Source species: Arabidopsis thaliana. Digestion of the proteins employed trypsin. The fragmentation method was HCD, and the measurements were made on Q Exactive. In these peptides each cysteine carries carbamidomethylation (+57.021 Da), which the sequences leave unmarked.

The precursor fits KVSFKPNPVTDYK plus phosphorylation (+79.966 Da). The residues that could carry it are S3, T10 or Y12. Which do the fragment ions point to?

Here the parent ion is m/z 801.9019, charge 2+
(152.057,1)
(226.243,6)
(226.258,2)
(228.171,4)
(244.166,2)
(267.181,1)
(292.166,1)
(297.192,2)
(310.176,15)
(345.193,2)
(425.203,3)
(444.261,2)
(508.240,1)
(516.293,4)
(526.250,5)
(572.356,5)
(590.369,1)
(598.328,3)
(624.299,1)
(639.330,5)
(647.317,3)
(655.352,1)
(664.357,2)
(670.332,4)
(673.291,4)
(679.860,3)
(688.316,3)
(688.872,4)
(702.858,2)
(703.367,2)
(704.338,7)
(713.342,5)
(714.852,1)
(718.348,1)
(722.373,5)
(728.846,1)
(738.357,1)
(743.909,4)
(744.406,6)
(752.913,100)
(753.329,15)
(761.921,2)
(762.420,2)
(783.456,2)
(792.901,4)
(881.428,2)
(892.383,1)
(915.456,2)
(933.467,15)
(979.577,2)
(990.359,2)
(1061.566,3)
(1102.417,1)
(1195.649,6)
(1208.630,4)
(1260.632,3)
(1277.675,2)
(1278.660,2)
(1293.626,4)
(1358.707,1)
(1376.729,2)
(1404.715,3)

y4 at 526.250, y6 at 722.373 and y8 at 933.467: consistent with S3, not with T10. y2 at 310.176, y4 at 526.250 and y8 at 933.467: consistent with S3, not with Y12. The position is S3, as in KVS[Phospho]FKPNPVTDYK.

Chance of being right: 0.99
Fragment matches: 228.171 is b2 | 292.166 is y2-H2O | 297.192 is b3-H3PO4 | 310.176 is y2 | 425.203 is y3 | 444.261 is b4-H3PO4 | 508.240 is y4-H2O | 526.250 is y4 | 572.356 is b5-H3PO4 | 598.328 is b11-H3PO4++ | 624.299 is int. PNPVTD | 639.330 is y11-H3PO4++ | 647.317 is b11++ | 670.332 is b5 | 679.860 is b12-H3PO4++ | 688.316 is y11++ | 722.373 is y6 | 728.846 is b12++ | 752.913 is precursor-H3PO4++ | 783.456 is b7-H3PO4 | 792.901 is precursor-H2O++ | 881.428 is b7 | 915.456 is y8-H2O | 933.467 is y8 | 979.577 is b9-H3PO4 | 1061.566 is y9 | 1195.649 is b11-H3PO4 | 1208.630 is y10 | 1293.626 is b11 | 1358.707 is b12-H3PO4 | 1376.729 is y12-H3PO4